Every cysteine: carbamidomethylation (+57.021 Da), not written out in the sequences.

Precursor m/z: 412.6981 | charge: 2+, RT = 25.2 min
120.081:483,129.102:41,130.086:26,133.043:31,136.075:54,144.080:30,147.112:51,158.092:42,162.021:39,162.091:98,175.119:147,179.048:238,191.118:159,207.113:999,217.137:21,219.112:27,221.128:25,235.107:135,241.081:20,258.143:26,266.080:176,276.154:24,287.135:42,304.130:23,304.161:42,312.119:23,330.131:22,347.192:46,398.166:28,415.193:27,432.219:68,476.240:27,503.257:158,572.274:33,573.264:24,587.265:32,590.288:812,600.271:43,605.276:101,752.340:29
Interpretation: SFSAQER
Assignment confidence: 99%
Modified residues: none
Chemical formula: C34H53N11O13
Theoretical neutral mass: 823.3824 Da
Precursor mass error: -0.9 ppm
Share of listed intensity explained: 68%
Bond coverage: 5 of 6
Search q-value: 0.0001
Protein match: StAR-related lipid transfer protein 3 (STARD3, Q14849)
Location: 230-236
Measured neutral mass: 823.382 Da
Order not shown by the fragments: S1-F2
Explained peaks:
120.081:483 Imm-F,129.102:41 n/a,130.086:26 n/a,133.043:31 n/a,136.075:54 n/a,144.080:30 n/a,147.112:51 n/a,158.092:42 y1-NH3,162.021:39 n/a,162.091:98 n/a,175.119:147 y1,179.048:238 n/a,191.118:159 n/a,207.113:999 a2,217.137:21 n/a,219.112:27 n/a,221.128:25 n/a,235.107:135 b2,241.081:20 n/a,258.143:26 n/a,266.080:176 n/a,276.154:24 n/a,287.135:42 y2-NH3,304.130:23 b3-H2O,304.161:42 y2,312.119:23 n/a,330.131:22 n/a,347.192:46 n/a,398.166:28 n/a,415.193:27 y3-NH3,432.219:68 y3,476.240:27 n/a,503.257:158 y4,572.274:33 y5-H2O,573.264:24 y5-NH3,587.265:32 n/a,590.288:812 y5,600.271:43 n/a,605.276:101 n/a,752.340:29 n/a

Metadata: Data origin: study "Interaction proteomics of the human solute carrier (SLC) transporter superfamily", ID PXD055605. The sample was sourced from Homo sapiens. Recorded for this sample: strain: HEK 293 Jump In T-REx; material: cells; genotype: overexpression of strep-HA-tagged SLC15A3; treatment: doxycycline induction; dose: 1 µg/mL doxycycline; time: 24 h induction; medium: high-glucose DMEM with 10% FBS; extract: StrepTactin affinity purification. Proteins were subjected to digestion with trypsin. Spectra were acquired by HCD fragmentation; the instrument was Q Exactive.